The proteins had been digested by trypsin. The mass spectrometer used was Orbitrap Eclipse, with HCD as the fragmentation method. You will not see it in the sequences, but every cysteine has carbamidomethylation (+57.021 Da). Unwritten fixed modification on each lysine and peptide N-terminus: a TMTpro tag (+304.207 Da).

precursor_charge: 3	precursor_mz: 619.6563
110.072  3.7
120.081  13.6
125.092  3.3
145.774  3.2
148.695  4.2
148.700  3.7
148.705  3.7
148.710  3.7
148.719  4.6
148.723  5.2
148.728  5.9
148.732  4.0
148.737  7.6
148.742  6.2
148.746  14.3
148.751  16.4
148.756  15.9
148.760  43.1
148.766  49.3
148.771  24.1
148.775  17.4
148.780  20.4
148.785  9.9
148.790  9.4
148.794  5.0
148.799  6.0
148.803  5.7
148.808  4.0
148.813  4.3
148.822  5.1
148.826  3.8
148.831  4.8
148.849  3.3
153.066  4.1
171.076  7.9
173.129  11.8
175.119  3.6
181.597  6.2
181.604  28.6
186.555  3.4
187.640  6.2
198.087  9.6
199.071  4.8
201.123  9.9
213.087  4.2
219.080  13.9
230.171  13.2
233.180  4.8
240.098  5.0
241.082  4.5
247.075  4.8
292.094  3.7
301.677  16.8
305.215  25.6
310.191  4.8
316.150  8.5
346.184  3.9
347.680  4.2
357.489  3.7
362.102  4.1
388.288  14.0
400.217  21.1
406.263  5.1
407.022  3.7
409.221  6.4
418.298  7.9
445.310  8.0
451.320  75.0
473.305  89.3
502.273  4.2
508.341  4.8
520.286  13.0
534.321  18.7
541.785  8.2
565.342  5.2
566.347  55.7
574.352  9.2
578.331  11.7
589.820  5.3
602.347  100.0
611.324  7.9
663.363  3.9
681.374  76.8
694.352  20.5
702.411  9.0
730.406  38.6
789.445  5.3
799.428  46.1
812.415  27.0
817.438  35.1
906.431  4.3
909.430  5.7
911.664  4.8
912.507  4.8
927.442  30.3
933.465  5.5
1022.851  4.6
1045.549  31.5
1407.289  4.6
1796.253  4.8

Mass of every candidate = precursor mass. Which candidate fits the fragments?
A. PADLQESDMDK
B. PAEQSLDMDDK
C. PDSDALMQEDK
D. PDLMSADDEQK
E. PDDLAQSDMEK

B - PAEQSLDMDDK. b and y ions matched to peaks: 5 for A, 10 for B, 2 for C, 1 for D and 1 for E.

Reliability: confident
Annotated peaks: 451.320 -> y1, 566.347 -> y2, 681.374 -> y3, 812.415 -> y4, 927.442 -> y5, 473.305 -> b2, 602.347 -> b3, 730.406 -> b4, 817.438 -> b5, 1045.549 -> b7, 663.363 -> y3-H2O, 909.430 -> y5-H2O, 799.428 -> b5-H2O, 912.507 -> b6-H2O, 445.310 -> a2, 574.352 -> a3, 702.411 -> a4, 789.445 -> a5, 173.129 -> int. SL-CO, 201.123 -> int. SL, 219.080 -> int. DM-CO, 247.075 -> int. DM, 316.150 -> int. SLD, 362.102 -> int. DMD, 305.215 -> cleaved tag